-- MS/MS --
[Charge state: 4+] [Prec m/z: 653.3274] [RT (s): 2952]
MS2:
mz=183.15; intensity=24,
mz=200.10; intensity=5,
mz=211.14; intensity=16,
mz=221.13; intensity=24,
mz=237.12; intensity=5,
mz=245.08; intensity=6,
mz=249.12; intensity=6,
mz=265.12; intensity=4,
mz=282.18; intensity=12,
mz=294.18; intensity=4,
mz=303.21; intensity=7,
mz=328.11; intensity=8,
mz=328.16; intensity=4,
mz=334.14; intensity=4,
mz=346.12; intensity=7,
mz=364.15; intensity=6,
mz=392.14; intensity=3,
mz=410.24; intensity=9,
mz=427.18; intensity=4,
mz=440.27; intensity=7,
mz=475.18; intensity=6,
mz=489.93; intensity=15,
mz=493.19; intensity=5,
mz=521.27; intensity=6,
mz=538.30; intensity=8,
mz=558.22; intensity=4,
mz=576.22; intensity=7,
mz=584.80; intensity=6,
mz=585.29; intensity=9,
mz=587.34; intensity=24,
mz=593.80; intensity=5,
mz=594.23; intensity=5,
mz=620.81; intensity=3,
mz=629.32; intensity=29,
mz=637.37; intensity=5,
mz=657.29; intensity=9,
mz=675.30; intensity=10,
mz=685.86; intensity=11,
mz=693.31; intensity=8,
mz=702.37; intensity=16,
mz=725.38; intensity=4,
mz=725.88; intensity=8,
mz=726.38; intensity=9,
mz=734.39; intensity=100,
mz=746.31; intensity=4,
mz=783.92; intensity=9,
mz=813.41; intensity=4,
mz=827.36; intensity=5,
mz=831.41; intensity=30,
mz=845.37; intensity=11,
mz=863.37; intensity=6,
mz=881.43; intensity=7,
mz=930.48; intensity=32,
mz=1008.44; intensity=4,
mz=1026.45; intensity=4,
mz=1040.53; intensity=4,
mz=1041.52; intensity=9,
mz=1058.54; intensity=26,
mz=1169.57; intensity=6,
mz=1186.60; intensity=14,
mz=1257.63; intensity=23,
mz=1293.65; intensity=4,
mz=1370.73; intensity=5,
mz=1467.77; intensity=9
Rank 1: TFDETVSTYVPLAQQVEDFHKR, firm
Mods: none
Chemical formula: C117H176N30O38
Backbone bonds with an ion: 16 of 21
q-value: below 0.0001
Protein: Targeting protein for Xklp2 (TPX2, Q9ULW0)
Species: Homo sapiens
Measured neutral mass: 2609.280 Da
Stretches of unproven order: T1-F2, T5-V6, S7-Y9, K21-R22
Peak assignments: internal PL-CO at 183.15; internal AQ at 200.10; internal PL at 211.14; a2 at 221.13; internal TY-CO at 237.12; internal DE at 245.08; b2 at 249.12; internal TY at 265.12; internal PLA at 282.18; y4²⁺ at 294.18; y2 at 303.21; internal DET-H2O at 328.11; internal AQQ at 328.16; internal DET at 346.12; b3 at 364.15; internal FDE at 392.14; internal PLAQ at 410.24; y3 at 440.27; b4-H2O at 475.18; y12³⁺ at 489.93; b4 at 493.19; internal PLAQQ at 538.30; y9-H2O²⁺ at 584.80; y9-NH3²⁺ at 585.29; y4 at 587.34; y9²⁺ at 593.80; y10-NH3²⁺ at 620.81; y10²⁺ at 629.32; internal PLAQQV at 637.37; b6-H2O at 675.30; y11²⁺ at 685.86; b6 at 693.31; y5 at 702.37; y12-H2O²⁺ at 725.38; y12-NH3²⁺ at 725.88; y12-NH3²⁺+i at 726.38; y12²⁺ at 734.39; y13²⁺ at 783.92; y6-H2O at 813.41; y6 at 831.41; b8-H2O at 863.37; y7 at 930.48; y8-H2O at 1040.53; y8-NH3 at 1041.52; y8 at 1058.54; y9-NH3 at 1169.57; y9 at 1186.60; y10 at 1257.63; y11 at 1370.73; y12 at 1467.77

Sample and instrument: Source species: Homo sapiens. Experimental condition: strain: HEK293T; material: cells; treatment: paclitaxel (mitotic arrest); time: mitosis; medium: DMEM with 10% fetal bovine serum; extract: anti-FLAG immunoprecipitation, in-gel digest. enzyme=trypsin. MS2 spectra: HCD, acquired on Q Exactive HF.